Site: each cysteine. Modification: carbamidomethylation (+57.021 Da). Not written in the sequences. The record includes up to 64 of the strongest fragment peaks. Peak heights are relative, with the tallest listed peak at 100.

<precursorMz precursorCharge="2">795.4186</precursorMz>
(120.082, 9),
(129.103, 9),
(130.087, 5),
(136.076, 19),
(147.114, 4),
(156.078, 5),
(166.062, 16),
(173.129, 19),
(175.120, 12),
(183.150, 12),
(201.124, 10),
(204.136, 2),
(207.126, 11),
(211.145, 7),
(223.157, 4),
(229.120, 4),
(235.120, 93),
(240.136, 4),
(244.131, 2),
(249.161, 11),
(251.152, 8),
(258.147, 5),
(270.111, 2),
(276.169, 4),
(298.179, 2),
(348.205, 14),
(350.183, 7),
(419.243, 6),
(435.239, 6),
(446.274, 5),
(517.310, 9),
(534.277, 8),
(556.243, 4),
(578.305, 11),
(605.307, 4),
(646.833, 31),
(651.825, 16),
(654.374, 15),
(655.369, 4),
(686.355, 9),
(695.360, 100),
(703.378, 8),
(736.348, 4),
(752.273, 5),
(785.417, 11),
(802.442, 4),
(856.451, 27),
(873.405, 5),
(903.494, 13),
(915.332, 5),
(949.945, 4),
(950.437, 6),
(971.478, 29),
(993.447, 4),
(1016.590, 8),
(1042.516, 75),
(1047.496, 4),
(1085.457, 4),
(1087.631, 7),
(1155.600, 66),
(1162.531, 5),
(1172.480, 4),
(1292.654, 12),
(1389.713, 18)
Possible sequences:
* TVPHLADAMHAAVTR, firm, 99%
Calculated monoisotopic mass: 1588.8144 Da | Mass error: +5.2 ppm | Cleavages seen: 12 of 14 | Measured neutral mass: 1588.823 Da | Residues whose order the peaks leave open: T1-V2, A12-V13
Fragment annotation: 173.129: a2; 175.120: y1; 201.124: b2; 207.126: internal PH-28; 223.157: internal HL-28; 235.120: internal PH; 251.152: internal HL; 276.169: y2; 298.179: b3; 348.205: internal PHL; 419.243: internal PHLA; 435.239: b4; 446.274: y4; 517.310: y5; 578.305: y11(2+); 605.307: internal PHLADA; 646.833: y12(2+); 654.374: y6; 686.355: y13-18(2+); 695.360: y13(2+); 785.417: y7; 856.451: y8; 971.478: y9; 1042.516: y10; 1155.600: y11; 1292.654: y12; 1389.713: y13

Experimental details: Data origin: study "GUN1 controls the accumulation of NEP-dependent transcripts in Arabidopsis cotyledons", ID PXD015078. The sample material stems from Arabidopsis thaliana. Sample details: strain: Col-0; genotype: wild type; material: seedlings (cotyledons); treatment: lincomycin; time: 6 days after sowing; extract: soluble protein fraction. The protease here was trypsin. Spectra from Q Exactive.